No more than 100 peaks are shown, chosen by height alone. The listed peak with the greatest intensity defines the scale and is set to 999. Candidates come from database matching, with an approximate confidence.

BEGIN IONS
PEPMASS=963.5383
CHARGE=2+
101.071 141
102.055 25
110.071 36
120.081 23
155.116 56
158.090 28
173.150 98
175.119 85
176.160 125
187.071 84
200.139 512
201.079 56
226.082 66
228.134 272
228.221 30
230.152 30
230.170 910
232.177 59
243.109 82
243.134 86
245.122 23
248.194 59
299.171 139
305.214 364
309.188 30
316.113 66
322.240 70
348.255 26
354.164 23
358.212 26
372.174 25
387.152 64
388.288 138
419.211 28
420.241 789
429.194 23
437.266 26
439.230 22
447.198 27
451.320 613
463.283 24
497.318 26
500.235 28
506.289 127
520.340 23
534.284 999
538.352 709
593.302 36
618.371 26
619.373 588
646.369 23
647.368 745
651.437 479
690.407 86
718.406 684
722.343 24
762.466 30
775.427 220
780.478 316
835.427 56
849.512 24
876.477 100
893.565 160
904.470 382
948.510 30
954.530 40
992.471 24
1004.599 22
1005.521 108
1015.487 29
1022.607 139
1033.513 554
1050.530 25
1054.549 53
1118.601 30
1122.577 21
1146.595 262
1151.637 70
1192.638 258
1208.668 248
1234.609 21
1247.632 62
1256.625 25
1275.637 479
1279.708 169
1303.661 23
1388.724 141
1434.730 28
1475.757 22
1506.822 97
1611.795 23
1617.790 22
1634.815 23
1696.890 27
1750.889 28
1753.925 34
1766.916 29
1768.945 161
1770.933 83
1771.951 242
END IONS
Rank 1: (+304.21)-DNIAGEELELSK(+304.21) - high
Molecular formula: C71[13C]14H142N16[15N]4O29 | Intensity explained: 74% | Measured neutral mass: 1925.062 Da | Order not fixed by the main ion series: none
Assignments: 102.06: imm E; 187.07: internal GE; 200.14: internal NI-CO; 228.13: internal NI; 243.13: internal EL; 299.17: internal NIA; 305.21: whole tag; 316.11: internal GEE; 354.16: internal EEL-H2O; 372.17: internal EEL; 387.15: internal AGEE; 420.24: b1; 451.32: y1; 506.29: a2; 520.34: y2-H2O; 534.28: b2; 538.35: y2; 619.37: a3; 647.37: b3; 651.44: y3; 690.41: a4; 718.41: b4; 762.47: y4-H2O; 775.43: b5; 780.48: y4; 876.48: a6; 893.57: y5; 904.47: b6; 954.53: p-H2O++; 1004.60: y6-H2O; 1005.52: a7; 1022.61: y6; 1033.51: b7; 1118.60: a8; 1146.60: b8; 1208.67: y8; 1275.64: b9; 1279.71: y9; 1388.72: b10; 1475.76: b11; 1506.82: y11

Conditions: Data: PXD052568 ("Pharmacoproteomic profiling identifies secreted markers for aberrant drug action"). The sample was prepared from Homo sapiens. Protease used: trypsin.